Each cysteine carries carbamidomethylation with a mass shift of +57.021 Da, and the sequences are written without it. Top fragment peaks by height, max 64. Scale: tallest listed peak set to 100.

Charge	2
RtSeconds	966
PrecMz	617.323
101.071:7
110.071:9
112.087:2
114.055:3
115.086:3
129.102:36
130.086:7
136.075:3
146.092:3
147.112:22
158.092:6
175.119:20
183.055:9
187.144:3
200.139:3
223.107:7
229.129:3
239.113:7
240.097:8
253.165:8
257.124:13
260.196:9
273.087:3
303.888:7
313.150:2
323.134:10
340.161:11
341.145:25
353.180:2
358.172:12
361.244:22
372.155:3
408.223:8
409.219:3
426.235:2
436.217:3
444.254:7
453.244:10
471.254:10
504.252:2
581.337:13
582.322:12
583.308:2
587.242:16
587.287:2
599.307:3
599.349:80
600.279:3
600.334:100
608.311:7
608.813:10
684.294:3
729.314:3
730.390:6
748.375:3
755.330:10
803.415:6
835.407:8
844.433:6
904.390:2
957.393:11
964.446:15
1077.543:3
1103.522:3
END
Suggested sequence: IRESLMNQSR [99%]
Modifications: none
Elemental formula: C49H88N18O17S
Theoretical neutral mass: 1232.6296 Da
Intensity explained: 31%
Organism: Homo sapiens
Order taken from the database: I1-R2, Q8-S9
Ions assigned: 175.119 y1+, 504.252 y4+, 748.375 y6+, 835.407 y7+, 964.446 y8+, 599.349 b5+, 730.390 b6+, 844.433 b7+, 158.092 y1-NH3+, 1103.522 y9-NH3+, 253.165 b2-NH3+, 581.337 b5-H2O+, 582.322 b5-NH3+, 608.311 precursor-H2O++, 608.813 precursor-NH3++, 101.071 Q immonium, 112.087 R-NH3 immonium

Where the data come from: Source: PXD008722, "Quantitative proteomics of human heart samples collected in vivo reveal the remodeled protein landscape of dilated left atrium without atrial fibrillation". Material from Homo sapiens was analysed. Recorded for this sample: material: right atrium biopsy; clinical group: mitral valve regurgitation; fraction: 12. For digestion, trypsin was used. These are HCD spectra acquired on Q Exactive.